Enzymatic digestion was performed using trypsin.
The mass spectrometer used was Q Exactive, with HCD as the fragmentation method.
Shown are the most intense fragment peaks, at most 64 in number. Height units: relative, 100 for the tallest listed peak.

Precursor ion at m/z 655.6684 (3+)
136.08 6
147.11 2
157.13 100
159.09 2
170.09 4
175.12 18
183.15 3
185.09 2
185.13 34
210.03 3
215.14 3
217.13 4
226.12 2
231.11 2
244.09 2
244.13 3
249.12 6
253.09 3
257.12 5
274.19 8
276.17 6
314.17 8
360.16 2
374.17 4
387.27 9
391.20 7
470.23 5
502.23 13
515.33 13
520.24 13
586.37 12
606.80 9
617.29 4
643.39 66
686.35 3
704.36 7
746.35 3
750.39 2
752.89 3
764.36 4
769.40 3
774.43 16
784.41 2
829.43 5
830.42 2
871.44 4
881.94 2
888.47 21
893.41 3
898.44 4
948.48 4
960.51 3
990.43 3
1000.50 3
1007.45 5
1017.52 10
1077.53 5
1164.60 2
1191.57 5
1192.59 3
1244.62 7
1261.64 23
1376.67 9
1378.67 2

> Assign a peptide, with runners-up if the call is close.
AIEFKDPFENMGAQLVR [high]

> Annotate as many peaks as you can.
y1 +R at 175.12; y2 +V at 274.19; y3 +L at 387.27; y4 +Q at 515.33; y5 +A at 586.37; y6 +G at 643.39; y7 +M at 774.43; y8 +N at 888.47; y9 +E at 1017.52; y11 +PF at 1261.64; y12 +D at 1376.67; b2 +AI at 185.13; b3 +E at 314.17; b6 +FKD at 704.36; b8 +PF at 948.48; b9 +E at 1077.53; b10 +N at 1191.57; y8-NH3 at 871.44; y11-NH3 at 1244.62; y15-H2O 2+ at 881.94; b6-H2O at 686.35; a2 at 157.13; int EN at 244.09; int KD at 244.13; int GAQ at 257.12; int FK at 276.17; int DPF at 360.16; int PFE at 374.17; int FKD at 391.20; int EFKD at 520.24

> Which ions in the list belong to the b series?
b2, b3, b6, b8, b9 and b10.

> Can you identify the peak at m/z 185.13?
m/z 185.13 is identified as b2, representing the first 2 residues (AI), charge 1+.